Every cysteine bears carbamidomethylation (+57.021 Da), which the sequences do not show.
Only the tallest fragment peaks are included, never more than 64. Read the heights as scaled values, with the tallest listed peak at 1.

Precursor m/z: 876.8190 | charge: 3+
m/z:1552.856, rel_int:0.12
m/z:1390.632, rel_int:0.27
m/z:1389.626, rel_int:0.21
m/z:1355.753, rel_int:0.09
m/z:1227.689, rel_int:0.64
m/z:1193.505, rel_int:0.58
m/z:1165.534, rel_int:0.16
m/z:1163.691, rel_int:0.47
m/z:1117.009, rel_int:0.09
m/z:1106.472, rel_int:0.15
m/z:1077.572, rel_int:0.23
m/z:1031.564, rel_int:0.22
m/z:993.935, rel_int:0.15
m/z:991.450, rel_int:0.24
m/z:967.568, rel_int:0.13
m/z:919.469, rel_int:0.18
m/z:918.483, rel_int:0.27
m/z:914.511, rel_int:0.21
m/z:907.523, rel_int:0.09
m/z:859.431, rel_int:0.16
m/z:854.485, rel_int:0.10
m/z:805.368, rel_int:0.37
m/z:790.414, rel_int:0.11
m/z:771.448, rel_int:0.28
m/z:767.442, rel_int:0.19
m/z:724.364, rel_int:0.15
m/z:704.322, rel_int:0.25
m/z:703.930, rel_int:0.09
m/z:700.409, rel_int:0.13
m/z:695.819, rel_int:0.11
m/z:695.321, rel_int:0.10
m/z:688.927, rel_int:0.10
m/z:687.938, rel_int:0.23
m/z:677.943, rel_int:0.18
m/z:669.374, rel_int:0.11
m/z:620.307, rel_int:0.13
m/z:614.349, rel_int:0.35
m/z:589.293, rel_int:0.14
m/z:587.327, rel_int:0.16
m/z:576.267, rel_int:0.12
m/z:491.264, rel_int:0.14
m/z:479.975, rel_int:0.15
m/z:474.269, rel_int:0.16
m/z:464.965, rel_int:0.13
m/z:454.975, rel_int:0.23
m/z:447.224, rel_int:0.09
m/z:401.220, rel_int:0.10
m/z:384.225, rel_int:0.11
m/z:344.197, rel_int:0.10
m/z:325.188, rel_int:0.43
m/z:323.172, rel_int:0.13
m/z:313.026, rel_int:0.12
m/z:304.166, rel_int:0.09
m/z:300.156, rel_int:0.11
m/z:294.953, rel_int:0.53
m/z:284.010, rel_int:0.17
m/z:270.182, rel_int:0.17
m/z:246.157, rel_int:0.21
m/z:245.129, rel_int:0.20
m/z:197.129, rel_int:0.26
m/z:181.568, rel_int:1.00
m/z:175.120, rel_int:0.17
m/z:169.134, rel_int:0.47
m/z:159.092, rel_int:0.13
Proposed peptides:
1. VK(+42.01)LQQQFYPVQPVLM(+15.99)AINNIAR (95%)
Modified residues: acetylation on K2 and oxidation on M15
Calculated monoisotopic mass: 2627.4258 Da
Mass error: +3.6 ppm
Intensity explained: 34%
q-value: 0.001
Source protein: RNA-binding protein SRO9 (SRO9, P25567)
Location: 246-267
Observed mass: 2627.435 Da
Peptide ends: one end was not made by the enzyme
Residues whose order the peaks leave open: V1-K2, L3-Q6, P9-V10, P12-V13, N18-I20
Fragment assignments:
m/z:1552.856, rel_int:0.12, annotation:?
m/z:1390.632, rel_int:0.27, annotation:?
m/z:1389.626, rel_int:0.21, annotation:?
m/z:1355.753, rel_int:0.09, annotation:y12
m/z:1227.689, rel_int:0.64, annotation:y11
m/z:1193.505, rel_int:0.58, annotation:?
m/z:1165.534, rel_int:0.16, annotation:?
m/z:1163.691, rel_int:0.47, annotation:y11-CH4SO
m/z:1117.009, rel_int:0.09, annotation:?
m/z:1106.472, rel_int:0.15, annotation:?
m/z:1077.572, rel_int:0.23, annotation:b8
m/z:1031.564, rel_int:0.22, annotation:y9
m/z:993.935, rel_int:0.15, annotation:?
m/z:991.450, rel_int:0.24, annotation:?
m/z:967.568, rel_int:0.13, annotation:y9-CH4SO
m/z:919.469, rel_int:0.18, annotation:?
m/z:918.483, rel_int:0.27, annotation:y8
m/z:914.511, rel_int:0.21, annotation:b7
m/z:907.523, rel_int:0.09, annotation:?
m/z:859.431, rel_int:0.16, annotation:?
m/z:854.485, rel_int:0.10, annotation:y8-CH4SO
m/z:805.368, rel_int:0.37, annotation:?
m/z:790.414, rel_int:0.11, annotation:?
m/z:771.448, rel_int:0.28, annotation:y7
m/z:767.442, rel_int:0.19, annotation:b6
m/z:724.364, rel_int:0.15, annotation:?
m/z:704.322, rel_int:0.25, annotation:?
m/z:703.930, rel_int:0.09, annotation:?
m/z:700.409, rel_int:0.13, annotation:y6
m/z:695.819, rel_int:0.11, annotation:?
m/z:695.321, rel_int:0.10, annotation:?
m/z:688.927, rel_int:0.10, annotation:?
m/z:687.938, rel_int:0.23, annotation:?
m/z:677.943, rel_int:0.18, annotation:?
m/z:669.374, rel_int:0.11, annotation:?
m/z:620.307, rel_int:0.13, annotation:?
m/z:614.349, rel_int:0.35, annotation:y11(2+)
m/z:589.293, rel_int:0.14, annotation:?
m/z:587.327, rel_int:0.16, annotation:y5
m/z:576.267, rel_int:0.12, annotation:?
m/z:491.264, rel_int:0.14, annotation:?
m/z:479.975, rel_int:0.15, annotation:?
m/z:474.269, rel_int:0.16, annotation:?
m/z:464.965, rel_int:0.13, annotation:?
m/z:454.975, rel_int:0.23, annotation:?
m/z:447.224, rel_int:0.09, annotation:?
m/z:401.220, rel_int:0.10, annotation:?
m/z:384.225, rel_int:0.11, annotation:b6(2+)
m/z:344.197, rel_int:0.10, annotation:?
m/z:325.188, rel_int:0.43, annotation:internal-PVQ
m/z:323.172, rel_int:0.13, annotation:?
m/z:313.026, rel_int:0.12, annotation:?
m/z:304.166, rel_int:0.09, annotation:?
m/z:300.156, rel_int:0.11, annotation:?
m/z:294.953, rel_int:0.53, annotation:?
m/z:284.010, rel_int:0.17, annotation:?
m/z:270.182, rel_int:0.17, annotation:b2
m/z:246.157, rel_int:0.21, annotation:y2
m/z:245.129, rel_int:0.20, annotation:?
m/z:197.129, rel_int:0.26, annotation:?
m/z:181.568, rel_int:1.00, annotation:?
m/z:175.120, rel_int:0.17, annotation:y1
m/z:169.134, rel_int:0.47, annotation:?
m/z:159.092, rel_int:0.13, annotation:?

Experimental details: Source species: Saccharomyces cerevisiae. Sample details: material: cells; medium: medium lacking leucine and uracil. The protein sample was treated with trypsin for digestion. The fragmentation method was HCD, and the measurements were made on Orbitrap Eclipse.